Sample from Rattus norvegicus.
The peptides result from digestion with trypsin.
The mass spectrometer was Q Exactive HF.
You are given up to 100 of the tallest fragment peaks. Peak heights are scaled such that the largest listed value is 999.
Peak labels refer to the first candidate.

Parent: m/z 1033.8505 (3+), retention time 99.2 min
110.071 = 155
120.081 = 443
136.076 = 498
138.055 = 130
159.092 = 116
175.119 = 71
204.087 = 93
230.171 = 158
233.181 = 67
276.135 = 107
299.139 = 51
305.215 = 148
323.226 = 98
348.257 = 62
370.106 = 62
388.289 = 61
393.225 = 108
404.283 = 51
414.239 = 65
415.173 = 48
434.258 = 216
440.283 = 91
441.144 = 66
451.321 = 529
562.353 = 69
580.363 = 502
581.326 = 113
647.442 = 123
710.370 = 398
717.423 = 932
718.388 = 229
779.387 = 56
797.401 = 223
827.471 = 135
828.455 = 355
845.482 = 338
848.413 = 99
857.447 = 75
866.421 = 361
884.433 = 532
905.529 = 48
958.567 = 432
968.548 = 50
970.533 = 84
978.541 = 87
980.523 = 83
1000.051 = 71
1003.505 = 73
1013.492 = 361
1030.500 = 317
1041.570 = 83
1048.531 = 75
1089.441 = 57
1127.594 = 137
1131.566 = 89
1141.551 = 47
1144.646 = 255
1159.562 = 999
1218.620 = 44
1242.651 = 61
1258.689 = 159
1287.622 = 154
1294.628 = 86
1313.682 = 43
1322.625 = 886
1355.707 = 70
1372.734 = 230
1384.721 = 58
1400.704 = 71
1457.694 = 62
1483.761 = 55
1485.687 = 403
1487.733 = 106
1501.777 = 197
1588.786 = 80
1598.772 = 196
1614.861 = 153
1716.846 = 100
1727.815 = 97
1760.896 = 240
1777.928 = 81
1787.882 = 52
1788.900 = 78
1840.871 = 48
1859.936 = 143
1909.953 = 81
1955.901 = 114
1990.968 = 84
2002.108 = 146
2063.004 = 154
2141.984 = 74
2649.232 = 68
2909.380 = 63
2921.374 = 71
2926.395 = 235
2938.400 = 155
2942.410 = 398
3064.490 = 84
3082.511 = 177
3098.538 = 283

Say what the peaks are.
451.32 y1 +K[+304.2071], 580.36 y2 +E, 717.42 y3 +H, 845.48 y4 +Q, 958.57 y5 +L, 1144.65 y6 +W, 1258.69 y7 +N, 1372.73 y8 +N, 1501.78 y9 +E, 1614.86 y10 +L, 1777.93 y11 +Y, 434.26 b1 +[+304.2071]-E, 581.33 b2 +F, 710.37 b3 +E, 797.40 b4 +S, 884.43 b5 +S, 1159.56 b7 +FQ, 1322.63 b8 +Y, 1485.69 b9 +Y, 1598.77 b10 +L, 1727.82 b11 +E, 1955.90 b13 +NN, 2141.98 b14 +W, 2649.23 b18, 562.35 y2-18, 827.47 y4-18, 828.46 y4-17, 414.24 y4-18^2+, 1355.71 y8-17, 1483.76 y9-18, 1760.90 y11-17, 779.39 b4-18, 866.42 b5-18, 1013.49 b6-18, 1141.55 b7-18, 1131.57 a7, 1294.63 a8, 1457.69 a9, 276.14 int. FQ, 415.17 int. NNW, 110.07 immonium H, 120.08 immonium F, 136.08 immonium Y, 159.09 immonium W, 305.22 cleaved tag

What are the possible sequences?
[+304.2071]-EFESSFQYYLENNWLQHEK[+304.2071], probability 0.99

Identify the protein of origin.
Small ribosomal subunit protein mS29 (Dap3, A0A0G2K264), residues 350 to 368.

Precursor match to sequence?
A theoretical m/z of 1033.8496 puts the error at +0.8 ppm.

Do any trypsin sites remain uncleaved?
No.

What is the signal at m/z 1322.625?
m/z 1322.625 is labelled b8, which refers to the first 8 residues (EFESSFQY), charge 1+.